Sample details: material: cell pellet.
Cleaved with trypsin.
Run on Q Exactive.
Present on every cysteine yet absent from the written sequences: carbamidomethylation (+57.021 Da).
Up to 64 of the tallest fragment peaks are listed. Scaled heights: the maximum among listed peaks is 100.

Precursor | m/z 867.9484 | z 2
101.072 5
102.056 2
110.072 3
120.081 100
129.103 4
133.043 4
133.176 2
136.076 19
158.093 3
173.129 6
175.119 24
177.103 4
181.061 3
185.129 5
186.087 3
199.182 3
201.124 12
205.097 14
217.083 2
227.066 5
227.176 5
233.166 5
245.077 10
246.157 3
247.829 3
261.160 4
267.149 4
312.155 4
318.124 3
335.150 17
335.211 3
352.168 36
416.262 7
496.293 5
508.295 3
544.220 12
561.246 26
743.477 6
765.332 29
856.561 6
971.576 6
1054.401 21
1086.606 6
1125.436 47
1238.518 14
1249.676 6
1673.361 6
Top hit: EDIQYDDLTILGIAR (99%)
Mods: none
Theoretical neutral mass: 1733.8836 Da
Explained intensity: 20%
Cleavages seen: 8 of 14
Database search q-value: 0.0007
Protein: HAMP domain-containing protein (HMPREF9195_00370, A0AA87NNC3)
Location: 723-737
Assignments: {"175.12": "y1", "246.16": "y2", "416.26": "y4", "743.48": "y7", "856.56": "y8", "1086.61": "y10", "1249.68": "y11", "245.08": "b2", "158.09": "y1-NH3", "227.07": "b2-H2O", "102.06": "a1", "217.08": "a2", "101.07": "imm(Q)", "136.08": "imm(Y)"}
Another precursor seems to contribute: FGFFLACEGFPECR, charge 2, m/z 868.89; its peaks: b2 205.10, y2 335.15, b3 352.17, y4 561.25, y6 765.33, y8 1054.40